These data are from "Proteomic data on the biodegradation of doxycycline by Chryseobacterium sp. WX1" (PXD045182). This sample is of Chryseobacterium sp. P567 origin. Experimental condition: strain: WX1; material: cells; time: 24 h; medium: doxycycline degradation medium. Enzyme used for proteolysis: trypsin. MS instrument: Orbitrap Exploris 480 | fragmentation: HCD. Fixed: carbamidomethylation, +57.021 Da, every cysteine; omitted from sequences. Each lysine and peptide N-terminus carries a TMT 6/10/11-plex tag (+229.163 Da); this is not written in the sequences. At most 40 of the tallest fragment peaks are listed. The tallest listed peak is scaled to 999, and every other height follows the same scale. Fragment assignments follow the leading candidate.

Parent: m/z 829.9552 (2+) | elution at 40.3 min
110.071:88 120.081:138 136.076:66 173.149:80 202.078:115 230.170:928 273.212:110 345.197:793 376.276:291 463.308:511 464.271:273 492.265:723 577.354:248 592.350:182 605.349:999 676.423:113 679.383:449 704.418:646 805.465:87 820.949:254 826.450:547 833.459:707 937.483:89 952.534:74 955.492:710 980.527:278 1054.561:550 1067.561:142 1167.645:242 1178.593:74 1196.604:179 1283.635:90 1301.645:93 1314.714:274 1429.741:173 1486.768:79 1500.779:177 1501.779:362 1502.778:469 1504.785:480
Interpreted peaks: imm(F) 120.081; intact tag 230.170; b1 345.197; y1 376.276; y2 463.308; a2 464.271; b2 492.265; a3 577.354; y3 592.350; b3 605.349; a4 676.423; y4 679.383; b4 704.418; a5 805.465; prec-H2O++ 820.949; y5 826.450; b5 833.459; y6-H2O 937.483; a6 952.534; y6 955.492; b6 980.527; y7 1054.561; b7 1067.561; y8 1167.645; b8-H2O 1178.593; b8 1196.604; b9 1283.635; y9 1314.714
Leading candidate: DFLVEFSESK, 0.99
Formula: C71[13C]8H121N13[15N]2O23; Calculated mass: 1657.8969 Da; Matched intensity: 82%; Bonds covered: 9 of 9; Precursor neutral mass: 1657.896 Da; Order not fixed by the main ion series: none